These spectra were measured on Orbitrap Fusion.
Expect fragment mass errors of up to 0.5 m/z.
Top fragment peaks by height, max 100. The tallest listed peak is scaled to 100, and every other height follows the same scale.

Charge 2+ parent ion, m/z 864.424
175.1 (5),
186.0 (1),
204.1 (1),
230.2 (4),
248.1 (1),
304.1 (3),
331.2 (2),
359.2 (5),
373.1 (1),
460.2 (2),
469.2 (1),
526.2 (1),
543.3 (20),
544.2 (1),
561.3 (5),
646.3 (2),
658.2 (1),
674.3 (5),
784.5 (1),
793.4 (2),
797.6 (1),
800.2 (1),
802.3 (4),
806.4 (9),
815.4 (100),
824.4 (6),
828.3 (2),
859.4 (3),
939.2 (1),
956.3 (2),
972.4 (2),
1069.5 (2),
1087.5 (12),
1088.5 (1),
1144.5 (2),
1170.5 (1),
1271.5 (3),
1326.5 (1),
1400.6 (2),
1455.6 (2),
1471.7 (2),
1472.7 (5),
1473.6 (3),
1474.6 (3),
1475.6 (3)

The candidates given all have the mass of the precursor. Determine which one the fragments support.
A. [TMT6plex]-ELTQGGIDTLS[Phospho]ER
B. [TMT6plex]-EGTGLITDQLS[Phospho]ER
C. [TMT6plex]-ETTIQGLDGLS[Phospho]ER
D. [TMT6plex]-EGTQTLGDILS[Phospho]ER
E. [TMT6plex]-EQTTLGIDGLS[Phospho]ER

Candidate C, [TMT6plex]-ETTIQGLDGLS[Phospho]ER.

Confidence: 0.99
Fragment assignments:
815.4 → precursor-H3PO4^2
543.3 → y5-H3PO4 or b3-H2O
1087.5 → b8
175.1 → y1
359.2 → b1
674.3 → b4
561.3 → b3
802.3 → b5
1271.5 → y12-H3PO4
304.1 → y2
859.4 → b6
972.4 → b7
460.2 → b2
956.3 → y9-H3PO4
828.3 → y8-H3PO4
1144.5 → b9
331.2 → a1
1455.6 → b12-H3PO4
1170.5 → y11-H3PO4
658.2 → y6-H3PO4
1326.5 → b11-H3PO4
1088.5 → b8+i
373.1 → y3-H3PO4